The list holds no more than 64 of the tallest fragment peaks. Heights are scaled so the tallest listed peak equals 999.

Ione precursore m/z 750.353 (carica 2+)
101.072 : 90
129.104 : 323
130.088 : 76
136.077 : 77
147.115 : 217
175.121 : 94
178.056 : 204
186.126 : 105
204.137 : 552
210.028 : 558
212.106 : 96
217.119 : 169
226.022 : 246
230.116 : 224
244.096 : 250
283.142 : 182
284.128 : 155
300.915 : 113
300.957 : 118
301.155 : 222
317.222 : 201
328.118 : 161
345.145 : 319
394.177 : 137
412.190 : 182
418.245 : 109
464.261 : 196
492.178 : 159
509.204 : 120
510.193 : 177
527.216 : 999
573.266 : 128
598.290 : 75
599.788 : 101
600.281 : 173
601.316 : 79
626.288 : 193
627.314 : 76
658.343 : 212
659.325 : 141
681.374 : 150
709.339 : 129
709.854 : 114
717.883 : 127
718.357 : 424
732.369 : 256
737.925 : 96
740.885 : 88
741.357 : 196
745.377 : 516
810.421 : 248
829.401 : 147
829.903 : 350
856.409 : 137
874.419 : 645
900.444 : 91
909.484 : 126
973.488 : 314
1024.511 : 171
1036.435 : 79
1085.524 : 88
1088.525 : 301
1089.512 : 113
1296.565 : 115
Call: [-17.0265]-QATQDVESGHM[+15.9949]IGK
Estimated probability: 99%
Next best: none
Mods: cyclisation to pyroglutamate on the N-terminus and oxidation on M11
Calculated monoisotopic mass: 1498.6722 Da
Share of listed intensity explained: 70%
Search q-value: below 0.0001
Protein match: Zinc-type alcohol dehydrogenase-like protein (KII88_06370, A0AB35FZQ7)
Residues: 333-346
Taxon: Leuconostoc gelidum
Observed mass: 1498.691 Da
Peaks accounted for:
101.072: imm Q
129.104: y1-H2O
130.088: y1-NH3
147.115: y1
186.126: y2-H2O
204.137: y2
212.106: internal-TQ-H2O
230.116: internal-TQ
244.096: internal-QD
283.142: internal-ATQ-H2O
284.128: b3
301.155: internal-ATQ
317.222: y3
345.145: internal-TQD
394.177: b4-H2O
412.190: b4
464.261: y4
509.204: b5-H2O
510.193: b5-NH3
527.216: b5
598.290: a6
599.788: y11-H2O 2+
600.281: y11-NH3 2+
601.316: y5
626.288: b6
627.314: y12-CH4SO 2+
658.343: y6
659.325: y12 2+
681.374: y7-CH4SO
718.357: prec-CH4SO 2+
741.357: prec-H2O 2+
745.377: y7
810.421: y8-CH4SO
856.409: y8-H2O
874.419: y8
909.484: y9-CH4SO
973.488: y9
1036.435: b10
1088.525: y10
1296.565: b12

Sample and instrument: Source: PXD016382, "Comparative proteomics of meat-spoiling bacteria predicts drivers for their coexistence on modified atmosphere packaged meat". Experimental condition: material: bacterial cells; medium: meat simulation medium; time: exponential growth phase. Protease used: trypsin. Instrument: Q Exactive HF-X, HCD.